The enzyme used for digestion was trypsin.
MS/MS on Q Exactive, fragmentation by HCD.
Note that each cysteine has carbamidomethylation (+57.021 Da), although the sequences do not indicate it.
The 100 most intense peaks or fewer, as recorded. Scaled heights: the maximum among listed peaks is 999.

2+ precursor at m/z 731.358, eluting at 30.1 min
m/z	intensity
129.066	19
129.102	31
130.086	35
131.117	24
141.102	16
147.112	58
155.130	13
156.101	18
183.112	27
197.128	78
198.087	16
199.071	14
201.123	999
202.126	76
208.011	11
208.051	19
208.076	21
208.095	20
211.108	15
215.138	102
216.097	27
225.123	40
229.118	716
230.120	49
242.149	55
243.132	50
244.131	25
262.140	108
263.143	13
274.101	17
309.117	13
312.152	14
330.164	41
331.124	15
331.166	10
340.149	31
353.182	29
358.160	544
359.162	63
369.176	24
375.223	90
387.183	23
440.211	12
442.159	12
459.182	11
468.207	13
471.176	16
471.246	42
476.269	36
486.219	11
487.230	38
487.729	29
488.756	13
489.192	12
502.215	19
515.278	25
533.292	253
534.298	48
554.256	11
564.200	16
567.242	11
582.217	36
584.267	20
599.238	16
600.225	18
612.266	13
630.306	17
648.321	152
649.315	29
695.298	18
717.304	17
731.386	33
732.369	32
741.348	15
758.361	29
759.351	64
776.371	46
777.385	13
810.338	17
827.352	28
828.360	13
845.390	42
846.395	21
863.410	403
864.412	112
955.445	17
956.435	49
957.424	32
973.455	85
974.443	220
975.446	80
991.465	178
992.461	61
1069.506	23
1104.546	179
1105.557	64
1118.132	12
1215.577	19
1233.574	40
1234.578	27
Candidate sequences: {"DLEIQSQDGTLDK": 0.99}
Modified residues: none
Matched intensity: 87%
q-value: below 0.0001
Measured neutral mass: 1460.701 Da
Stretches of unproven order: D1-L2
What each peak is:
y1-18: 129.102
y1-17: 130.086
y1: 147.112
internal-TL-18: 197.128
internal-QS-18: 198.087
a2: 201.123
a2+i: 202.126
b2-18: 211.108
internal-TL: 215.138
internal-QS: 216.097
internal-LE-18: 225.123
b2: 229.118
b2+i: 230.120
internal-IQ: 242.149
internal-LE: 243.132
y2-18: 244.131
y2: 262.140
y2+i: 263.143
internal-DGT: 274.101
a3: 330.164
internal-SQD: 331.124
a3+i: 331.166
b3-18: 340.149
b3: 358.160
b3+i: 359.162
y3: 375.223
internal-DGTL: 387.183
internal-QSQD: 459.182
b4: 471.246
y4: 476.269
y9-18^2: 487.230
y9-18^2+i: 487.729
y5-18: 515.278
y5: 533.292
y5+i: 534.298
y6-18: 630.306
y6: 648.321
y7-18: 758.361
y7-17: 759.351
y7: 776.371
y8-18: 845.390
y8-18+i: 846.395
y8: 863.410
y8+i: 864.412
y9-18: 973.455
y9-17: 974.443
y9-17+i: 975.446
y9: 991.465
y9+i: 992.461
y10: 1104.546
y10+i: 1105.557
y11-18: 1215.577
y11: 1233.574
y11+i: 1234.578